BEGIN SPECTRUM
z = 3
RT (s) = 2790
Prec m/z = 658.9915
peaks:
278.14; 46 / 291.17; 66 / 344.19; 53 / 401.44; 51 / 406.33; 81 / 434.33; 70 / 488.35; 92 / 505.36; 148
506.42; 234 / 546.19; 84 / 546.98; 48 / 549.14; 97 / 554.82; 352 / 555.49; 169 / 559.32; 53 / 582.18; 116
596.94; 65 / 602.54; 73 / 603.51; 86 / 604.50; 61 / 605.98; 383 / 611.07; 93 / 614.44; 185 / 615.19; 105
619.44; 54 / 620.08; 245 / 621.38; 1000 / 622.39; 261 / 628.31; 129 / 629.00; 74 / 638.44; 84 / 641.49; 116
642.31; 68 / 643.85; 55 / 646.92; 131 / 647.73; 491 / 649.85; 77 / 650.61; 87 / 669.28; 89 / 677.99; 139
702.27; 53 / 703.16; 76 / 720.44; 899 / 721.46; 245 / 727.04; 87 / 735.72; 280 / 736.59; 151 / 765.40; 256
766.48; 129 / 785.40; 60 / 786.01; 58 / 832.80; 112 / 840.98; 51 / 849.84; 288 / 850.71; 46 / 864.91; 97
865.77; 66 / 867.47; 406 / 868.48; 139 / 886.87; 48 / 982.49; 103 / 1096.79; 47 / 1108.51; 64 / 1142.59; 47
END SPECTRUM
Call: YNKVFINNDFVDSQSGK
Probability: 99%
Modifications: none
Molecular formula: C88H131N23O29
Theoretical neutral mass: 1973.9483 Da
Precursor mass error: +2.2 ppm
Intensity explained: 62%
Backbone bonds with an ion: 11 of 16
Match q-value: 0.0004
Species: Magallana gigas
Measured neutral mass: 1973.953 Da
Assignments: 278.14 b2 | 291.17 y3 | 406.33 b3 | 434.33 y8^2 | 505.36 b4 | 506.42 y5 | 549.14 y10^2 | 554.82 b9^2 | 596.94 y11-18^2 | 605.98 y11^2 | 619.44 b10-18^2 | 621.38 y6 | 622.39 y6 isotope | 628.31 b10^2 | 677.99 b11^2 | 720.44 y7 | 721.46 y7 isotope | 735.72 b12^2 or y13^2 | 765.40 b6 | 766.48 b6 isotope | 785.40 y14^2 | 849.84 y15^2 | 867.47 y8 | 868.48 y8 isotope | 982.49 y9 | 1108.51 b9

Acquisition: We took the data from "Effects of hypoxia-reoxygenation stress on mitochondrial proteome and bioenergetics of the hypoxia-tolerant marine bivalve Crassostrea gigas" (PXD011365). Sample species: Magallana gigas. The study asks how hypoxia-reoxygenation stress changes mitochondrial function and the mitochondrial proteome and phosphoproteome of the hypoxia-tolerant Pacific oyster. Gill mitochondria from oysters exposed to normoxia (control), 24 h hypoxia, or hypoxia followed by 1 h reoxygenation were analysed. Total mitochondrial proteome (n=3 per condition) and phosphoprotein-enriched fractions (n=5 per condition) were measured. The sample: material: gill mitochondria. The protease used was trypsin. Fragmented using CID. Fragment m/z values are accurate only to about 0.5.